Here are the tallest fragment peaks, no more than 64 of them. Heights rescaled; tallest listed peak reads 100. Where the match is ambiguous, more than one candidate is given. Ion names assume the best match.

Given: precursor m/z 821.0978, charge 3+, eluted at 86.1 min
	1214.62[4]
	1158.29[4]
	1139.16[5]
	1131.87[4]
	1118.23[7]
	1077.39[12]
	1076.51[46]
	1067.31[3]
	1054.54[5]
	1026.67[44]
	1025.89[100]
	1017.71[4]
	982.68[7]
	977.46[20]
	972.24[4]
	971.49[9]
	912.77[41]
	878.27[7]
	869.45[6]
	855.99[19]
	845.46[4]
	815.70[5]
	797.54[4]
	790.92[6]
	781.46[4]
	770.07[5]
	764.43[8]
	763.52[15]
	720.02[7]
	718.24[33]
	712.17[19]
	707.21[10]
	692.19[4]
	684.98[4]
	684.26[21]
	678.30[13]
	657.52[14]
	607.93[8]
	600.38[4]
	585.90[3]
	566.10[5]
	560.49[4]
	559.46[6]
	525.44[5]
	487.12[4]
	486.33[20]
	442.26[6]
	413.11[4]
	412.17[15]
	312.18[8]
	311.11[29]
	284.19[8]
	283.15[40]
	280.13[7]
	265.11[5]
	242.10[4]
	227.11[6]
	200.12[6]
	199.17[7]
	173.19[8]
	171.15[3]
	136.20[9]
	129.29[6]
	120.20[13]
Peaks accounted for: 559.46 (y4), 280.13 (y4++), 971.49 (y8), 486.33 (y8++), 1214.62 (y11 +AGD), 607.93 (y11++), 657.52 (y12++ +V), 707.21 (y13++ +V), 763.52 (y14++ +L), 912.77 (y17++ +NAI), 977.46 (y18++ +E), 1025.89 (y19++ +P), 684.26 (y19+++), 1076.51 (y20++ +T), 311.11 (b2 +FY), 412.17 (b3 +T), 283.15 (a2), 120.20 (immonium F), 136.20 (immonium Y), 413.11 (b3 isotope)
Proposed sequence: FYTPENAILVVAGDVTPDEVRR
Assignment confidence: very likely, 90%
Modified residues: none
Monoisotopic mass: 2460.2649 Da
Backbone bonds with an ion: 10 of 21
Observed mass: 2460.272 Da
Stretches of unproven order: F1-Y2, N6-I8, A12-D14, V15-D18, E19-R22

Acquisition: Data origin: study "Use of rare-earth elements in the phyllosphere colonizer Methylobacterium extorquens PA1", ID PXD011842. The origin of the sample is Methylorubrum extorquens PA1. The sample: strain: PA1; material: bacterial cells. The digest was prepared with trypsin. Precursors were fragmented using HCD; instrument: Orbitrap Fusion. MS2 resolution: low (0.5 m/z tolerance).